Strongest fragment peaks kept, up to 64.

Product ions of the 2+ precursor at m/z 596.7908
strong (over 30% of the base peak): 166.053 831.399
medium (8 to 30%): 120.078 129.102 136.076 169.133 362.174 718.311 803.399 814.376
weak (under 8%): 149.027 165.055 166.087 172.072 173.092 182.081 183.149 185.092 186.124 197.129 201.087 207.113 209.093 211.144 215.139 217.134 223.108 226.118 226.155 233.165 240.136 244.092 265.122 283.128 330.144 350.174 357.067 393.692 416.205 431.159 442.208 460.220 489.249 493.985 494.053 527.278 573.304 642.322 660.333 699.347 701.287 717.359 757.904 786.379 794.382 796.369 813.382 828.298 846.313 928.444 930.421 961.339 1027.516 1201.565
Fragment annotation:
166.053	y(1)
265.122	y(2)
362.174	y(3)
211.144	b(2)
573.304	b(5)
660.333	b(6)
717.359	b(7)
831.399	b(8)
928.444	b(9)
1027.516	b(10)
642.322	b(6)-H2O
699.347	b(7)-H2O
813.382	b(8)-H2O
814.376	b(8)-NH3
183.149	a(2)
803.399	a(8)
169.133	int PV-CO
172.072	int GN
197.129	int PV
460.220	int PFSQ
Match: IPFSQSGNPVM(+15.99), probability 99%
Modifications: oxidation on M11
Share of listed intensity explained: 57%
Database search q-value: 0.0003
From protein: SWI/SNF complex subunit SMARCC2 (SMARCC2, Q8TAQ2)
Location: 664-674
Organism: Homo sapiens
Measured neutral mass: 1191.567 Da
Stretches of unproven order: I1-P2, F3-Q5

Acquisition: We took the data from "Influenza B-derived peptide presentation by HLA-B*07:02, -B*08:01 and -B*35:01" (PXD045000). The biological source of the sample is Homo sapiens. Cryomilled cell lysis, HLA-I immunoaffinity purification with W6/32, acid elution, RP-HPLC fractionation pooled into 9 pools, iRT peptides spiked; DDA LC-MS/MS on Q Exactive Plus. The workflow contained no protease digestion step.